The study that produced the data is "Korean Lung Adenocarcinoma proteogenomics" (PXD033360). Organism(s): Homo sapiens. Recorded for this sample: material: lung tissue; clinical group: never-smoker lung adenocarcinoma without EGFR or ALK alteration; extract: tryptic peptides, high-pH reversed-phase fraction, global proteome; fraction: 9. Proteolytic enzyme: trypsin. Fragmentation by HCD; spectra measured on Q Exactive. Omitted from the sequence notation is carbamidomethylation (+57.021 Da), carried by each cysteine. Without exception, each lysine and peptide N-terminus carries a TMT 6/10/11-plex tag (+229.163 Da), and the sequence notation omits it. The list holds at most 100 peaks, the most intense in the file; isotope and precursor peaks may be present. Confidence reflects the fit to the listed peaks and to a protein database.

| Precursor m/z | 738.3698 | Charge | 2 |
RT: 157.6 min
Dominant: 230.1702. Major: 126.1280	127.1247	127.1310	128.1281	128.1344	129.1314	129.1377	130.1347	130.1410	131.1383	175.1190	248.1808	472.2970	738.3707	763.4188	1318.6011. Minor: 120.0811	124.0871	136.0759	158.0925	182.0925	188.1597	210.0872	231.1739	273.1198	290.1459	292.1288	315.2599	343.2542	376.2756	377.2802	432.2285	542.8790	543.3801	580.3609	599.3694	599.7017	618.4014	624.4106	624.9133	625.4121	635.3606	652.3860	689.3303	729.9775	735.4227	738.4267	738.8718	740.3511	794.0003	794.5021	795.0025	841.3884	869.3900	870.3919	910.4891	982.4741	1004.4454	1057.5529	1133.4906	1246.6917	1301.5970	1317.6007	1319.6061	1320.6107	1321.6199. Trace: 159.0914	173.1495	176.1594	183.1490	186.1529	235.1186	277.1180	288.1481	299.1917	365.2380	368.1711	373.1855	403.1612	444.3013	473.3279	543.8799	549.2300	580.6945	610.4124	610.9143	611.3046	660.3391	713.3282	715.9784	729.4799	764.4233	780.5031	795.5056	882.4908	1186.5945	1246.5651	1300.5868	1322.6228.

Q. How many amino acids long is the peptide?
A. 9 residues.

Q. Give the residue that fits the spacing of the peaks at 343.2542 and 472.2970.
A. The gap is 129.0428, which matches glutamate (E), residue mass 129.0426.

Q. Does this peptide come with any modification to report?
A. The answer is no.

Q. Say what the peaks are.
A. [(175.1190, "y1 +R"), (290.1459, "y2 +D"), (713.3282, "y5 +FFE"), (841.3884, "y6 +Q"), (1004.4454, "y7 +Y"), (1133.4906, "y8 +E"), (343.2542, "b1 +I"), (472.2970, "b2 +E"), (635.3606, "b3 +Y"), (763.4188, "b4 +Q"), (910.4891, "b5 +F"), (1057.5529, "b6 +F"), (1186.5945, "b7 +E"), (158.0925, "y1-NH3"), (273.1198, "y2-NH3"), (549.2300, "y4-NH3"), (315.2599, "a1"), (444.3013, "a2"), (735.4227, "a4"), (882.4908, "a5"), (738.3707, "prec²⁺"), (120.0811, "imm. F"), (136.0759, "imm. Y"), (230.1702, "tag ion"), (126.1280, "reporter ion"), (127.1247, "reporter ion"), (127.1310, "reporter ion"), (128.1281, "reporter ion"), (128.1344, "reporter ion"), (129.1314, "reporter ion"), (129.1377, "reporter ion"), (130.1347, "reporter ion"), (130.1410, "reporter ion"), (131.1383, "reporter ion"), (231.1739, "tag ion+i"), (738.8718, "prec²⁺+i"), (764.4233, "b4+i")]

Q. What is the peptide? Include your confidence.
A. {"IEYQFFEDR": "very high"}

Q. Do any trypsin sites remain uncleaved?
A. Zero.

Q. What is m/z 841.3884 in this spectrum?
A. m/z 841.3884 is assigned as y6, that is, the last 6 residues (QFFEDR), charge 1+.